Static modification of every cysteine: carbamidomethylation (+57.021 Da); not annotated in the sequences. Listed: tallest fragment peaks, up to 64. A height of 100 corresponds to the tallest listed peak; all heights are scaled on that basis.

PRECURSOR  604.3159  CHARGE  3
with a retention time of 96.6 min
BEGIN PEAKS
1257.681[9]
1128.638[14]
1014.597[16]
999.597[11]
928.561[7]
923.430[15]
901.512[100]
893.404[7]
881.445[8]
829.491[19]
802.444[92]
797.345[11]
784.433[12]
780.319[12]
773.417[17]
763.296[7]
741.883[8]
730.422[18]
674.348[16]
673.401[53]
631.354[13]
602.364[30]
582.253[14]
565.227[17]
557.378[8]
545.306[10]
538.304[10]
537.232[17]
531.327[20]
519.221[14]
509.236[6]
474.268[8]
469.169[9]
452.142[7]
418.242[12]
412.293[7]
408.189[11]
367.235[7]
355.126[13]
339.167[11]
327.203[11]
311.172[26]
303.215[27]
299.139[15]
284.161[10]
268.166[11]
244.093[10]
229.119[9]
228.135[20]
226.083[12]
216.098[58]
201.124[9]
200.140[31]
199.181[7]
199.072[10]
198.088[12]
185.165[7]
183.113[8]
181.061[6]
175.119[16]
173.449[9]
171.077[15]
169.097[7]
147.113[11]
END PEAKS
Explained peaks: 147.113 is y1+, 198.088 is b2-H2O+, 199.072 is b2-NH3+, 200.140 is internal NI-CO, 201.124 is internal VE-CO, 216.098 is b2+, 226.083 is internal N(-nh3)GA, 228.135 is internal NI, 229.119 is internal VE, 244.093 is internal EN, 303.215 is y2+, 311.172 is b3-H2O+, 327.203 is internal NIV, 339.167 is internal IN(-nh3)GA, 355.126 is internal N(-nh3)GAE, 408.189 is b4-H2O+, 418.242 is y3+, 531.327 is y4+, 537.232 is b6-NH3+, 602.364 is y5+, 673.401 is y6+, 741.883 is y14++, 780.319 is b8-NH3+, 784.433 is y7-H2O+, 797.345 is b8+, 802.444 is y7+, 893.404 is b9-NH3+, 901.512 is y8+, 1014.597 is y9+, 1128.638 is y10+, 1257.681 is y11+
Call: TNIN(-nh3)GAENIVEAAIDRK [75%]
Measured neutral mass: 1809.926 Da

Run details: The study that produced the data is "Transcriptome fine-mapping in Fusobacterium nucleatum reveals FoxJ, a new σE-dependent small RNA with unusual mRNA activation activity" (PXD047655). Taxonomy: Fusobacterium nucleatum subsp. nucleatum ATCC 23726. Recorded for this sample: strain: ATCC 23726; material: cells; genome: NZ_CP028109.1. For digestion, trypsin was used. The instrument was Orbitrap Fusion, and the fragmentation method was HCD.